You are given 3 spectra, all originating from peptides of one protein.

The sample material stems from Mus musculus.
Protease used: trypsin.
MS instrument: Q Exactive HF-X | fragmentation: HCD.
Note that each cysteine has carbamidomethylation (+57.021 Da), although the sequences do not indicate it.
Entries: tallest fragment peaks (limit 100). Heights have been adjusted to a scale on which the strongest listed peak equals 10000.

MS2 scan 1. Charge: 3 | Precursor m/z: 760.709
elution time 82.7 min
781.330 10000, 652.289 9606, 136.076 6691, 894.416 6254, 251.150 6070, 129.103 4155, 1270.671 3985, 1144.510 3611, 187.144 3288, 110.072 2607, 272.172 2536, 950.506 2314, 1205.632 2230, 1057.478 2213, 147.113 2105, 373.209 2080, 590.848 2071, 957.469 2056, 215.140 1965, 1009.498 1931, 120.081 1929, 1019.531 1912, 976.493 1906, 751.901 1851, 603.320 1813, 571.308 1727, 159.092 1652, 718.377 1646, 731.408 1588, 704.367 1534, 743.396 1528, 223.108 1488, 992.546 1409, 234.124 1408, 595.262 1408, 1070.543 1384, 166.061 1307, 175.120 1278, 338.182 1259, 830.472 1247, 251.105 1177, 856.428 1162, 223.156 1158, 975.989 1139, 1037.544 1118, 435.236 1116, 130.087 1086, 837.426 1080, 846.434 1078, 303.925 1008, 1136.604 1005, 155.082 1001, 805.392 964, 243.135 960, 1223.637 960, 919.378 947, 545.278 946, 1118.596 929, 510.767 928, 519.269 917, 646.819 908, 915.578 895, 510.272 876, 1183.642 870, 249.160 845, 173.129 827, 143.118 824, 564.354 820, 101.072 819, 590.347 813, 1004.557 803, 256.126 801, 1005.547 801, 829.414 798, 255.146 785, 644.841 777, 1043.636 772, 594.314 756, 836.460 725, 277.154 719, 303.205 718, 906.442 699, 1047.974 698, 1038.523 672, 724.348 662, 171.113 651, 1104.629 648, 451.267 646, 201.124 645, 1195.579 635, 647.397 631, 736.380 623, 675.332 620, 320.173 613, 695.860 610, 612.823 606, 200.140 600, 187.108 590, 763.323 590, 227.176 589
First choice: TLNGIHSNISVSYLEGCYPR
Confidence: 99%
Assigned peaks: y1 (175.120); y2 (272.172); y3 (435.236); y4 (595.262); y5 (652.289); y6 (781.330); y7 (894.416); y8 (1057.478); y9 (1144.510); b2 (215.140); b8 (837.426); b9 (950.506); b10 (1037.544); b10++ (519.269); b11 (1136.604); b12 (1223.637); y2-NH3 (255.146); y6-H2O (763.323); b10-H2O (1019.531); b10-H2O++ (510.272); b11-H2O (1118.596); b12-H2O (1205.632); b12-H2O++ (603.320); a2 (187.144); internal GI-CO (143.118); internal GI (171.113); internal IS-CO (173.129); internal SV (187.108); internal IS (201.124); internal SY-CO (223.108); internal LE (243.135); internal YL-CO (249.160); internal SY (251.105); internal YL (277.154); imm(H) (110.072); imm(Y) (136.076)
Apparently also in the isolation window: LHSLLGDYYQAIK/2 at m/z 760.91, with y1 (147.113); b2 (251.150); b3 (338.182); b4 (451.267); b5 (564.354); y8 (957.469); y10 (1183.642); y11 (1270.671)

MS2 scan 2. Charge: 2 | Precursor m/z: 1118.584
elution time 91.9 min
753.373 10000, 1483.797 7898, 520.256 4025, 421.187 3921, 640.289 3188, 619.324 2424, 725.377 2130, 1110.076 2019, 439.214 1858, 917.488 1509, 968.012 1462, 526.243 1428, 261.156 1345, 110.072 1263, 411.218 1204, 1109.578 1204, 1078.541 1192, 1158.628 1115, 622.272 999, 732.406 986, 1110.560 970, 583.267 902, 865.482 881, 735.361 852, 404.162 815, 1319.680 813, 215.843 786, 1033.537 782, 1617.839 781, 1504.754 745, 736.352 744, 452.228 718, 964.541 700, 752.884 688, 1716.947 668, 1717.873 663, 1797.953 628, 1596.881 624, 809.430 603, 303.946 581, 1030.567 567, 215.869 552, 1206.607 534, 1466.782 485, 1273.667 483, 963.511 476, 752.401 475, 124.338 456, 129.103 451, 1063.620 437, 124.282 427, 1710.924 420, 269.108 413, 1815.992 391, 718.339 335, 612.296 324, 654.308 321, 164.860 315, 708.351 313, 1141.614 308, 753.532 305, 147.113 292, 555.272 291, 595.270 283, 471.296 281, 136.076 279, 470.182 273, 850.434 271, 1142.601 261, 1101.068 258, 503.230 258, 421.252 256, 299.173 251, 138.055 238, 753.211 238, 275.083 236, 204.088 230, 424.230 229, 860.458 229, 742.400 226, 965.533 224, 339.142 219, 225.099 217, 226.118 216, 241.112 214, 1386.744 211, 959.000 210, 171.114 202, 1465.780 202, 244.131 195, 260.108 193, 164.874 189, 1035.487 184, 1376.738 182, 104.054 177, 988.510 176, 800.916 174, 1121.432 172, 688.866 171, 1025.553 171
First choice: AVMHSNIPLDQLGQIVVCNK
Confidence: 99%
Assigned peaks: y1 (147.113); y2 (261.156); y3 (421.187); y4 (520.256); y5 (619.324); y6 (732.406); y7 (860.458); y8 (917.488); y9 (1030.567); y10 (1158.628); y11 (1273.667); y12 (1386.744); y13 (1483.797); y13++ (742.400); y14 (1596.881); y15 (1710.924); y16 (1797.953); y17++ (968.012); y18++ (1033.537); b2 (171.114); b4 (439.214); b5 (526.243); b6 (640.289); b7 (753.373); b8 (850.434); b9 (963.511); b10 (1078.541); b11 (1206.607); b12 (1319.680); b14 (1504.754); b14++ (752.884); b15 (1617.839); b15++ (809.430); b17 (1815.992); b18++ (988.510); y1-H2O (129.103); y2-NH3 (244.131); y3-NH3 (404.162); y4-NH3 (503.230); y10-NH3 (1141.614); y13-H2O (1465.780); y13-NH3 (1466.782); y17-H2O++ (959.000); b6-H2O (622.272); b7-H2O (735.361); b7-NH3 (736.352); b15-NH3++ (800.916); a4 (411.218); a6 (612.296); a7 (725.377); prec-H2O++ (1109.578); prec-NH3++ (1110.076); internal HS (225.099); internal MH-CO (241.112); internal VC (260.108); internal MH (269.108); internal CN (275.083); internal QLG (299.173); internal HSN (339.142); internal HSNI (452.228); internal MHSN (470.182); imm(M) (104.054); imm(H) (110.072)

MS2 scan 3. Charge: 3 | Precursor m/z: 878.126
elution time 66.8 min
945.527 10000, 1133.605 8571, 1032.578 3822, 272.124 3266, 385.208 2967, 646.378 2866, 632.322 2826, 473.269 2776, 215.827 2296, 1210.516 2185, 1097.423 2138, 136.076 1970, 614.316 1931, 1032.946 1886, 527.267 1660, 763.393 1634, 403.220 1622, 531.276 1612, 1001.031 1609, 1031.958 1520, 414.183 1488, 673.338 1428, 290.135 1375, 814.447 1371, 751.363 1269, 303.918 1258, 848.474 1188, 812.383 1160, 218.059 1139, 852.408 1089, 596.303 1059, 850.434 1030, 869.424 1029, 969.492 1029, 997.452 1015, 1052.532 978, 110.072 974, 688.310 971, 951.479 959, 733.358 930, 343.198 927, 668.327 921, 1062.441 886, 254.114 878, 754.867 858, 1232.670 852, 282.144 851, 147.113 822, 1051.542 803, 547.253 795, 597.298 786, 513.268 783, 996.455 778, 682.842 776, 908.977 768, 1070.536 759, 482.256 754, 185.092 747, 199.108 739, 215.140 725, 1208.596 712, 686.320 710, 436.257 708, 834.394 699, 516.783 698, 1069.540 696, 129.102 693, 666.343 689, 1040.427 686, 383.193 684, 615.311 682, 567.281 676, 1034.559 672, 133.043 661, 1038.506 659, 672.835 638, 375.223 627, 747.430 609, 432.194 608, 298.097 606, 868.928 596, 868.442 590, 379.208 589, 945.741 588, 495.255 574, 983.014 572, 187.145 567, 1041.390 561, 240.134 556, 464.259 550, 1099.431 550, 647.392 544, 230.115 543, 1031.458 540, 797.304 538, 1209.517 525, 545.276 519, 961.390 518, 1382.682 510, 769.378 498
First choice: STTIQTPSPSPTTTVTSPTTPTTTVK
Confidence: 99%
Assigned peaks: y1 (147.113); y6 (646.378); y7 (747.430); y8 (848.474); y9 (945.527); y9++ (473.269); y10++ (516.783); y11 (1133.605); y12 (1232.670); y18++ (908.977); y20++ (1001.031); y21++ (1051.542); b3 (290.135); b4 (403.220); b5 (531.276); b6 (632.322); y1-H2O (129.102); y9-H2O++ (464.259); b3-H2O (272.124); b4-H2O (385.208); b5-H2O (513.268); b6-H2O (614.316); b14-H2O (1382.682); a4 (375.223); internal PSP (282.144); internal TIQ (343.198); internal TPSP (383.193); internal PSPSPT (567.281)

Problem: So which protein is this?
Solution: Mucin-2 (Muc2, Q80Z19).